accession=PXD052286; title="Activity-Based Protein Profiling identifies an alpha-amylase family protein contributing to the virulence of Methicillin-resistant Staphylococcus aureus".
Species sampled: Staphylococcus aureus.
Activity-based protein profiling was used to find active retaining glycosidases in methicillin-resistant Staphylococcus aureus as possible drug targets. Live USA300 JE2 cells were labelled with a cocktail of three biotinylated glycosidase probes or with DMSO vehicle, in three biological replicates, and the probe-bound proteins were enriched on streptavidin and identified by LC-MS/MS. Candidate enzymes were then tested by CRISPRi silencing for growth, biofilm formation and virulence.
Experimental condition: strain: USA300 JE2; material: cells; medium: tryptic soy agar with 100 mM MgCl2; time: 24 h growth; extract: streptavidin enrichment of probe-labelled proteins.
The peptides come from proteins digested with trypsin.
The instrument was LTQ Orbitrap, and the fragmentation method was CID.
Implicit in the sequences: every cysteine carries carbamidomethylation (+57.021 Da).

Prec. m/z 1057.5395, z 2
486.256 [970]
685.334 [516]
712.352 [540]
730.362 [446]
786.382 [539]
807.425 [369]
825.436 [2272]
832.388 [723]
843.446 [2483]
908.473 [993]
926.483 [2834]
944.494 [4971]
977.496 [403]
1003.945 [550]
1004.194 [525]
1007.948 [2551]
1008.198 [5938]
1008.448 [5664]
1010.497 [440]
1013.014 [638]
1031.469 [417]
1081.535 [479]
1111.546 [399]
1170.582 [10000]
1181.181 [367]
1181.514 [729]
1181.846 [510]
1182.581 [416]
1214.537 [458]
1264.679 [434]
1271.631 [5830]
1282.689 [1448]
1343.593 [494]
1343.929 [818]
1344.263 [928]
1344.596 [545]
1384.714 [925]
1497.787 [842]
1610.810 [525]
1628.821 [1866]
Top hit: EKETEIITPQISQMPVEAA (prob. 0.90)
Modifications: none
Precursor mass error: +1.5 ppm
Matched intensity: 62%
Cleavages seen: 8 of 18
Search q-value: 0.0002
Neutral mass: 2113.064 Da
Termini: one end was not made by the enzyme
Labelled peaks:
486.256 → y5
832.388 → y8 +SQM
1170.582 → y11 +PQI
1271.631 → y12 +T
1384.714 → y13 +I
730.362 → b6
843.446 → b7 +I
944.494 → b8 +T
1282.689 → b11 +PQI
1497.787 → b13 +SQ
1628.821 → b14 +M
977.496 → b17^2 +PVE
1013.014 → b18^2 +A
712.352 → b6-H2O
825.436 → b7-H2O
926.483 → b8-H2O
1264.679 → b11-H2O
1610.810 → b14-H2O
685.334 → internal PQISQM